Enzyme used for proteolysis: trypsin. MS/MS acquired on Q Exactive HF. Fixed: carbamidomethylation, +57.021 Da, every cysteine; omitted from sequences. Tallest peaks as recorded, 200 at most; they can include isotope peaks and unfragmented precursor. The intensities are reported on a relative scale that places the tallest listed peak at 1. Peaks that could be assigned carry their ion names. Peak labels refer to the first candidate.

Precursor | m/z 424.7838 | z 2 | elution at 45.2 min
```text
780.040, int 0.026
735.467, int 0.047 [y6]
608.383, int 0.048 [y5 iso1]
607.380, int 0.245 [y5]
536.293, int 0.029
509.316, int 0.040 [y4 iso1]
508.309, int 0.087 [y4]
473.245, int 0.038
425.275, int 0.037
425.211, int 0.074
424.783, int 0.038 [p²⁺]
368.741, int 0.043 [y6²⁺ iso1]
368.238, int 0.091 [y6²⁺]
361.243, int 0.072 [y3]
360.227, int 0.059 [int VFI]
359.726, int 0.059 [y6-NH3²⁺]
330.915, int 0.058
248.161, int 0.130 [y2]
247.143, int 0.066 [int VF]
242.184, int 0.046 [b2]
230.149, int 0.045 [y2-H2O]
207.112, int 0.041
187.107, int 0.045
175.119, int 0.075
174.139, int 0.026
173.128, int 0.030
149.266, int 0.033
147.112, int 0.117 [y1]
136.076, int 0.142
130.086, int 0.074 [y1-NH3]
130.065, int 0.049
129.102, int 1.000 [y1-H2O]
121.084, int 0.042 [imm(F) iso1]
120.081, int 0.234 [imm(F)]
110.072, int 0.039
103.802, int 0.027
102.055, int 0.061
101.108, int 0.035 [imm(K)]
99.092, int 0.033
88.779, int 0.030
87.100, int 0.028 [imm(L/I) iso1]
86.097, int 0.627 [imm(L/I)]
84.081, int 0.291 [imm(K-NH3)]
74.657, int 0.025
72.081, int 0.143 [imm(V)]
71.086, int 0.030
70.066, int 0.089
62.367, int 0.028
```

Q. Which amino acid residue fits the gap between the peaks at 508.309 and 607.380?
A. The gap amounts to 99.071; the matching residue is valine (V) at residue mass 99.068.

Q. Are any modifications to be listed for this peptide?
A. Modifications to report: none.

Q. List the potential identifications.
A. IKVFITK
Estimated confidence: very high
Other possibilities: none

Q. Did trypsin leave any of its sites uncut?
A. n = 1; after K2.

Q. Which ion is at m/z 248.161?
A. The peak at m/z 248.161 is assigned to y2, which represents the last 2 residues (TK), charge 1+.

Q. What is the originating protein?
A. Transcription termination/antitermination protein NusA (nusA, A0ABM5LWM3), residues 178 to 184.

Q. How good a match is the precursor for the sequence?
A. Expected m/z 424.7838; deviation -0.1 ppm.